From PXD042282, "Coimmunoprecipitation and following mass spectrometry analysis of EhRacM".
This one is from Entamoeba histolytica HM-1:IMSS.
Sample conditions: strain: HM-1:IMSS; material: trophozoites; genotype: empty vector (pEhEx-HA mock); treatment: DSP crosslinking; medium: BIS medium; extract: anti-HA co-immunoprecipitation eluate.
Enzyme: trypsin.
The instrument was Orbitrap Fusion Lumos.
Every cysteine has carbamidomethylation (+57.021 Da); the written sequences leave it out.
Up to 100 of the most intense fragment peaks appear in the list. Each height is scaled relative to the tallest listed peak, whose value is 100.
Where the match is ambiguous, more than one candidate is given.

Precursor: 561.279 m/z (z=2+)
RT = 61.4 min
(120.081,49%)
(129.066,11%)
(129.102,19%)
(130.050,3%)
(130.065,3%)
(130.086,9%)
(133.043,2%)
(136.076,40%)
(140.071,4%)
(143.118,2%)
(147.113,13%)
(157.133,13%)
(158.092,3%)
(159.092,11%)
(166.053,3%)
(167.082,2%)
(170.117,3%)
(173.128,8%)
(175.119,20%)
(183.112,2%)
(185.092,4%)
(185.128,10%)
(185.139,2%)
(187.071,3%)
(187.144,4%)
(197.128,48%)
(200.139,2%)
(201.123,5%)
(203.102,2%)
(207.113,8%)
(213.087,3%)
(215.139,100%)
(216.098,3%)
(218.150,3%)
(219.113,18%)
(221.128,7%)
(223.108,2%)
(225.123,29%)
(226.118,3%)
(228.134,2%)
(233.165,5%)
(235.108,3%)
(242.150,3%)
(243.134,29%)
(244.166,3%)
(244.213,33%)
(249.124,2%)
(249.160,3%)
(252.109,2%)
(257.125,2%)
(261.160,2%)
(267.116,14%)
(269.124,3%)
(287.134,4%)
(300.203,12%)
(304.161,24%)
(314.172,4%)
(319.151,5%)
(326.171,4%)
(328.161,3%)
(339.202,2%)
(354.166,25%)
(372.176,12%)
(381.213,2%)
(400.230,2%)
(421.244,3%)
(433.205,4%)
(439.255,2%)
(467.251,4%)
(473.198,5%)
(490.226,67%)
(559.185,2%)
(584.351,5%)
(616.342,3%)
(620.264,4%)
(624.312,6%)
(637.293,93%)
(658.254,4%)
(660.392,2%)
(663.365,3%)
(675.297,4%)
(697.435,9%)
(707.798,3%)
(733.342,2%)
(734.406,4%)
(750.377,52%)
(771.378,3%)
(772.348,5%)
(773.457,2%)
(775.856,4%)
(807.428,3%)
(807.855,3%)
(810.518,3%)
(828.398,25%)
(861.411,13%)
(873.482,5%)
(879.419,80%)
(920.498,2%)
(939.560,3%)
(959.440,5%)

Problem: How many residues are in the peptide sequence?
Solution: Peptide length = 9 residues.

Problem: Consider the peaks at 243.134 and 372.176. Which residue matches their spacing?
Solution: The gap is 129.042, which matches glutamate (E), residue mass 129.043.

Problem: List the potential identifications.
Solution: EIELFGEER
ID confidence: 99%

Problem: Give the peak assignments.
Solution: y1 175.12, y2 304.16, y3 433.21, y4 490.23, y5 637.29, y5 2+ 319.15, y6 750.38, y7 879.42, b2 243.13, b3 372.18, y1-NH3 158.09, y2-NH3 287.13, y4-NH3 473.20, y5-NH3 620.26, y7-H2O 861.41, b2-H2O 225.12, b3-H2O 354.17, b4-H2O 467.25, a2 215.14, internal GE 187.07, internal LF-CO 233.17, internal LF 261.16, imm(F) 120.08

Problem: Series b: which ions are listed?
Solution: b2 and b3.

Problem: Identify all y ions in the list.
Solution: y1, y2, y3, y4, y5, y6 and y7.